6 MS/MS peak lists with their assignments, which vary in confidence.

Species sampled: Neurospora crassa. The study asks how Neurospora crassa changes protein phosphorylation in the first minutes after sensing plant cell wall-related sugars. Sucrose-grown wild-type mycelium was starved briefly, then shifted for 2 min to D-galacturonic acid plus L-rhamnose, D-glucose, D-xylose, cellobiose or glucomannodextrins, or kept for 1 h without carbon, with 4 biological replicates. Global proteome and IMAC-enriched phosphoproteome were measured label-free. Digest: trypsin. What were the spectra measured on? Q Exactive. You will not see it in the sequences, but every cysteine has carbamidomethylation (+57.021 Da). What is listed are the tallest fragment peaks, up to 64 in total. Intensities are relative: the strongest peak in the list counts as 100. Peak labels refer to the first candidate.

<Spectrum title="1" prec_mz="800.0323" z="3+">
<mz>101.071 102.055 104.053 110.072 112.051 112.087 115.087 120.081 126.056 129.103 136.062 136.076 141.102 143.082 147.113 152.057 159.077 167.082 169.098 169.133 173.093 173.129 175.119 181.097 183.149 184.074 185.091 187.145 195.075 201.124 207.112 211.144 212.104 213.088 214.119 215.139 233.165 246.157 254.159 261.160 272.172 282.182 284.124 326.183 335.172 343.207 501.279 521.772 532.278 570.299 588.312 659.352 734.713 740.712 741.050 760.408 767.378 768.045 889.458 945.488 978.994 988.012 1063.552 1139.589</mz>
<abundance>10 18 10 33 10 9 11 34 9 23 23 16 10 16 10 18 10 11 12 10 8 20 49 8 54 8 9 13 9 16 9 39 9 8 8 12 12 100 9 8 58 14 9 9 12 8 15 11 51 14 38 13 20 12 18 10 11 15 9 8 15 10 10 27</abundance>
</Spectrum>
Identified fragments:
175.119	y1 +R
246.157	y2 +A
181.097	y3++ +D
945.488	y8
521.772	y9++ +P
1139.589	y10 +P
570.299	y10++
767.378	prec-H3PO4+++
112.087	imm R-NH3
120.081	imm F
Top hit: S(ph)FSSPRPPRS(ph)PPPTVTWDAR - 0.40 / S(ph)FSS(ph)PRPPRSPPPTVTWDAR - 0.20 / SFSS(ph)PRPPRS(ph)PPPTVTWDAR - 0.15 / S(ph)FS(ph)SPRPPRSPPPTVTWDAR - 0.05
These differ only in where the modification sits.

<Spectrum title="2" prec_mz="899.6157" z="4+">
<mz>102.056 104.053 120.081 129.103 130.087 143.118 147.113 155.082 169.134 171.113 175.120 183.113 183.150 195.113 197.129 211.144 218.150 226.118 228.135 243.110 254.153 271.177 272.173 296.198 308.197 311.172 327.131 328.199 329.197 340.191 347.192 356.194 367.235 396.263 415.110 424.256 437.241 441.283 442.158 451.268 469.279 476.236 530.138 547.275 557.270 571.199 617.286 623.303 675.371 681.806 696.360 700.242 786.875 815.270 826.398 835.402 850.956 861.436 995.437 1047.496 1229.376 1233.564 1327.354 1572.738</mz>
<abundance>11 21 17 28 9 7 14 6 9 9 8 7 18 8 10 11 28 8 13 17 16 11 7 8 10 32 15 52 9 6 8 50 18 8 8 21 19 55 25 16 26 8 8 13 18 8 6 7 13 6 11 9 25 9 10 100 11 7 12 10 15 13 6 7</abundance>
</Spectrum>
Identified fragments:
147.113	y1 +K
218.150	y2 +A
347.192	y3 +E
476.236	y4 +E
547.275	y5 +A
675.371	y6 +K
861.436	y8 +AD
1047.496	y10 +GE
1233.564	y12 +GE
617.286	y12++
681.806	y13++ +E
1572.738	y15 +PL
786.875	y15++
835.402	y16++ +P
557.270	y16+++
171.113	b2 +LG
228.135	b3 +G
356.194	b5 +AG
469.279	b6 +L
129.103	y1-H2O
130.087	y1-NH3
826.398	y16-H2O++
451.268	b6-H2O
143.118	a2
328.199	a5
441.283	a6
155.082	internal PG
183.150	internal LP-CO
195.113	internal PP
211.144	internal LP
243.110	internal GGAG
308.197	internal PPL
327.131	internal PGGD
437.241	internal PPLE
442.158	internal PGGDD
571.199	internal PGGDDE
623.303	internal PPLEGE
102.056	imm E
104.053	imm M
Top hit: LGGAGLPGGDDEEDS(ph)DDDMPPLEGEGEADKAEEAK - 0.90
Formula: C142H220N37O68PS | Precursor mass error: -0.4 ppm | Matched intensity: 72% | Bonds covered: 16 of 34 | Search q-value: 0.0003 | Organism: Neurospora crassa | Order not shown by the fragments: L1-G2, A4-G5, P7-M19, P21-L22, G24-E25, G26-E27, A28-D29

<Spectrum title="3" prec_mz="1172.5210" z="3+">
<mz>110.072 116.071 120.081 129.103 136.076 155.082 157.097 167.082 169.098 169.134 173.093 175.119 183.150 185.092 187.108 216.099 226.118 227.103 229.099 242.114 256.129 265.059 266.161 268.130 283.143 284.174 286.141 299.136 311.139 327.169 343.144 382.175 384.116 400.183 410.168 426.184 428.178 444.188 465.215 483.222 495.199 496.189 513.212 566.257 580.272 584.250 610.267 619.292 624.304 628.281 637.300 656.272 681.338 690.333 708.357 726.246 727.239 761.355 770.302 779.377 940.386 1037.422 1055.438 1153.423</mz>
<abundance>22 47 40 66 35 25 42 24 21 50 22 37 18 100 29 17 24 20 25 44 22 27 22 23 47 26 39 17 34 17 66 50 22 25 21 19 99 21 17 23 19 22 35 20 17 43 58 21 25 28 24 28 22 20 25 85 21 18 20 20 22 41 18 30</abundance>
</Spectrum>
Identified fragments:
116.071	y1 +P
384.116	y3 +TS(ph)
726.246	y6 +PMN
1153.423	y11
311.139	b2 +YF
382.175	b3 +A
483.222	b4 +T
185.092	y2-H3PO4
265.059	y2-H2O
286.141	y3-H3PO4
400.183	y4-H3PO4
628.281	y6-H3PO4
1055.438	y11-H3PO4
465.215	b4-H2O
566.257	b5-H2O
637.300	b6-H2O
779.377	b8-H2O
283.143	a2
242.114	internal PSG
256.129	internal TGP
299.136	internal PSGG
343.144	internal PMN
428.178	internal PSGGE
444.188	internal PMNT
120.081	imm F
136.076	imm Y
Top hit: YFATTAAAQATGPLMGAATEAGNPVPSGGEPMNTS(ph)P - 0.90
Formula: C147H228N39O55PS2 | Precursor mass error: -0.3 ppm | Matched intensity: 49% | Bonds covered: 7 of 35 | Organism: Neurospora crassa | Order not shown by the fragments: Y1-F2, T5-V25, P26-E30, P31-N33, T34-S35

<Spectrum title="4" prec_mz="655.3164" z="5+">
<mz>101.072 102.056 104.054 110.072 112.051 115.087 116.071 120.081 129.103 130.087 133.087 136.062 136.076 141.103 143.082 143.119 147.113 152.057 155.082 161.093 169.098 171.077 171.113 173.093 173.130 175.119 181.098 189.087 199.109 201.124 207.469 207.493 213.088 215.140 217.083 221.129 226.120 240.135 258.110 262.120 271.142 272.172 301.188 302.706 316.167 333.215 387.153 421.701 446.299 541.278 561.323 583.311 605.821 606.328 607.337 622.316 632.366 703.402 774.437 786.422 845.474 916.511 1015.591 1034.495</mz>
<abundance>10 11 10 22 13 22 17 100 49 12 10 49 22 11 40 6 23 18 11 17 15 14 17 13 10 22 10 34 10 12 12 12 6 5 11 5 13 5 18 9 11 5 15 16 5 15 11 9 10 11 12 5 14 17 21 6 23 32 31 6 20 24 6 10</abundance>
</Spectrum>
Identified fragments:
147.113	y1 +K
333.215	y3 +SV
446.299	y4 +L
561.323	y5 +D
632.366	y6 +A
703.402	y7 +A
774.437	y8 +A
845.474	y9 +A
916.511	y10 +A
1015.591	y11 +V
189.087	b2 +ST
129.103	y1-H2O
130.087	y1-NH3
215.140	y4-NH3++
171.077	b2-H2O
258.110	b3-H2O
387.153	b4-H2O
161.093	a2
271.142	internal AAGA
316.167	internal PAF
102.056	imm E
120.081	imm F
Top hit: STSEST(ph)PTPTTPAFAATATSAAGAVAAAAADLSVK - 0.25 / STSESTPT(ph)PTTPAFAATATSAAGAVAAAAADLSVK - 0.20 / STSESTPTPTT(ph)PAFAATATSAAGAVAAAAADLSVK - 0.15 / STS(ph)ESTPTPTTPAFAATATSAAGAVAAAAADLSVK - 0.10
These differ only in where the modification sits.

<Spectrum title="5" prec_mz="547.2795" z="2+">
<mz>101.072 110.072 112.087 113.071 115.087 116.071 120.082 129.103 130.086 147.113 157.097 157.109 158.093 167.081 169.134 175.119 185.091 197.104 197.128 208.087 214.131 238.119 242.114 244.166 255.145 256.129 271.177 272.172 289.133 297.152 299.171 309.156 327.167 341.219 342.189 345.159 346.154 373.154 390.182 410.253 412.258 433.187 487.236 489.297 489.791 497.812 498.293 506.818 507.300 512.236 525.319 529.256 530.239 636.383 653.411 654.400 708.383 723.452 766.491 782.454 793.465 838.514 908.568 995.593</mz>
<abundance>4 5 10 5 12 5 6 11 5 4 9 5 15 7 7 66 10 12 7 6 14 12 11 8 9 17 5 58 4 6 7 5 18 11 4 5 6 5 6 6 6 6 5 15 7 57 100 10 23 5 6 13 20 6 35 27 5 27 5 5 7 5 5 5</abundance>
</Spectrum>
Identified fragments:
175.119	y1 +R
214.131	b2 +GR
342.189	b3 +Q
157.109	y1-H2O
158.093	y1-NH3
271.177	y2-NH3
654.400	y6-H3PO4
782.454	y7-H3PO4
197.104	b2-NH3
708.383	b7-H3PO4
498.293	prec-H3PO4++
101.072	imm Q
112.087	imm R-NH3
Top hit: GRQPS(ph)LSLR - 0.55 / GRQPSLS(ph)LR - 0.45
These differ only in where the modification sits.
Organism: Neurospora crassa

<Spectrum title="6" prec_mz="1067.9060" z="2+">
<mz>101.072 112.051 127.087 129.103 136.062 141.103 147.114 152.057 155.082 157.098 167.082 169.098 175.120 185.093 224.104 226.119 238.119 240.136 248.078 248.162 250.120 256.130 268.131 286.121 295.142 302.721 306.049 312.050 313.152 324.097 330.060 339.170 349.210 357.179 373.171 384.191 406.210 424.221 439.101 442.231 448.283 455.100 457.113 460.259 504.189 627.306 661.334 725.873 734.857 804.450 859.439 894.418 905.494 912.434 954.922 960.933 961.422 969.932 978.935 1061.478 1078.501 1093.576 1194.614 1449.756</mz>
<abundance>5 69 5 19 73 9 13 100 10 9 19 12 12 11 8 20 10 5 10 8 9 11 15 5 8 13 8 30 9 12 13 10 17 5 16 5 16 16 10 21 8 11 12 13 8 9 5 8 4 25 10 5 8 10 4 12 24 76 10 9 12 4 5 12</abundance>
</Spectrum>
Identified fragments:
175.120	y1 +R
460.259	y3 +RE
155.082	b2 +GP
286.121	b3 +M
504.189	b5 +MS
912.434	y8-H3PO4
127.087	a2
101.072	imm Q
Top hit: GPMMSAQSAPS(ph)PNGS(ph)DRER - 0.70 / GPMMSAQS(ph)APSPNGS(ph)DRER - 0.15
These differ only in where the modification sits.
Organism: Neurospora crassa